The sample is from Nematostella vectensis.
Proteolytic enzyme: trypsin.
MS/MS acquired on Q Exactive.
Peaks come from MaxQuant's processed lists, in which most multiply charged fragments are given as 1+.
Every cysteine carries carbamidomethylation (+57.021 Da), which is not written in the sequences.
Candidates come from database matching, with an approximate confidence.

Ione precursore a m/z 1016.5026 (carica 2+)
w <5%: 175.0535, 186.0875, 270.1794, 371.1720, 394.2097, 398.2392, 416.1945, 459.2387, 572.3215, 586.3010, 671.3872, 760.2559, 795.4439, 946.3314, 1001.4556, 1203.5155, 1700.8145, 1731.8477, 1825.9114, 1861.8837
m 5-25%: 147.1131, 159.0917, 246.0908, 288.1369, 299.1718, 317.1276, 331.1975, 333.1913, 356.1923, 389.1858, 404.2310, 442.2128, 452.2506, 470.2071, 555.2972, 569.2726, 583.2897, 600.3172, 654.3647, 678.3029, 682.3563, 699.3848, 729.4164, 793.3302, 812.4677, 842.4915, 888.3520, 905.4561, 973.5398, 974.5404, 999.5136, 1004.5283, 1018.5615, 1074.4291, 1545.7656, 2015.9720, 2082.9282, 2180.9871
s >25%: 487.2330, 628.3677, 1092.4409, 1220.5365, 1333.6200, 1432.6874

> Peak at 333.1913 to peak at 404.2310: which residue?
The observed gap, 71.0397, agrees with the residue mass of alanine (A), 71.0371.

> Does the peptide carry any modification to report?
No, none to report.

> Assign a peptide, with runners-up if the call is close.
GLMNAIVIKPSDDCNAWK (very high, 99%)

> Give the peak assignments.
147.1131: y1; 159.0917: immonium W; 186.0875: internal-NA; 246.0908: internal-MN; 299.1718: internal-NAI; 317.1276: internal-MNA; 333.1913: y2; 398.2392: internal-NAIV; 404.2310: y3; 416.1945: b4; 459.2387: a5; 470.2071: b5-NH3; 487.2330: b5; 572.3215: a6; 583.2897: b6-NH3; 600.3172: b6; 671.3872: a7; 678.3029: y5; 682.3563: b7-NH3; 699.3848: b7; 793.3302: y6; 795.4439: b8-NH3; 812.4677: b8; 1074.4291: y9-H2O; 1092.4409: y9; 1203.5155: y10-NH3; 1220.5365: y10; 1333.6200: y11; 1432.6874: y12; 1545.7656: y13; 1861.8837: y16

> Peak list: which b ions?
b4, b5, b6, b7 and b8.

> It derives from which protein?
Ornithine aminotransferase (NEMVEDRAFT_v1g159041, A7RIC3), residues 366 to 383.

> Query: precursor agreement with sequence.
A theoretical m/z of 1016.5032 puts the error at -0.6 ppm.

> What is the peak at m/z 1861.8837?
The signal at m/z 1861.8837 is annotated y16: the last 16 residues (MNAIVIKPSDDCNAWK), charge 1+.